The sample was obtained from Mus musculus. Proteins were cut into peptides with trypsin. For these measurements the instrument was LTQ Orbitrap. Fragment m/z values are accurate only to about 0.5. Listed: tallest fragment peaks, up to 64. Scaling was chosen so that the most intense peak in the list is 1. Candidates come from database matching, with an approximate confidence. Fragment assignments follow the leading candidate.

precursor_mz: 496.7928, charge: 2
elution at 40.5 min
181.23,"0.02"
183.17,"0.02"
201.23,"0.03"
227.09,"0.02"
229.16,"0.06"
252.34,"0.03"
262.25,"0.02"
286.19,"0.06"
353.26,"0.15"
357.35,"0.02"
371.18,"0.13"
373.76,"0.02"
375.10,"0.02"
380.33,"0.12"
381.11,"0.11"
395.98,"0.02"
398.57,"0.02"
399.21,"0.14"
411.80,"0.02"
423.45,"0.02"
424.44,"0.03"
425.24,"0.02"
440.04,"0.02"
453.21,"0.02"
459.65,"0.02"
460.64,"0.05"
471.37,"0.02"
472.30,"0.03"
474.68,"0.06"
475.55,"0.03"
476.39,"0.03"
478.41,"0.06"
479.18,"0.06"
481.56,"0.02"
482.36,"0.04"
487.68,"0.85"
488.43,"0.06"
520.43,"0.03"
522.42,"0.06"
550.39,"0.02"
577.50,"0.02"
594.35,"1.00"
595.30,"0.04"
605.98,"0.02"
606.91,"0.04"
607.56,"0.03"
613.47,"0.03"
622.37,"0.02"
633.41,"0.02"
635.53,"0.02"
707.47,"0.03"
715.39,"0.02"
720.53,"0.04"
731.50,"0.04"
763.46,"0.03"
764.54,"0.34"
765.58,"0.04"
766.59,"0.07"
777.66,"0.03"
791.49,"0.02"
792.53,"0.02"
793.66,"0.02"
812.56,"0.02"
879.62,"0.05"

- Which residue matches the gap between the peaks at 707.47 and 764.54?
  The two peaks differ by 57.07; this matches glycine (G), residue mass 57.02.

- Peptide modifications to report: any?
  Yes. Reportable: a heavy SILAC label on R9.

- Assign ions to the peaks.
  y5 at 594.35, p-H2O++ at 487.68, y7 at 764.54, b4 at 399.21, a4 at 371.18, y3 at 380.33, b3 at 286.19, b2 at 229.16, y8 at 879.62, b5-H2O at 482.36, y7 isotope at 765.58, b6 at 613.47, y2 at 252.34, y6 at 707.47, a2 at 201.23, b8 at 812.56

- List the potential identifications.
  {"IDGITIQAR(+6.02)": "very strong"}

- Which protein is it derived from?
  Spectrin alpha chain, non-erythrocytic 1 (Sptan1, P16546), residues 734 to 742.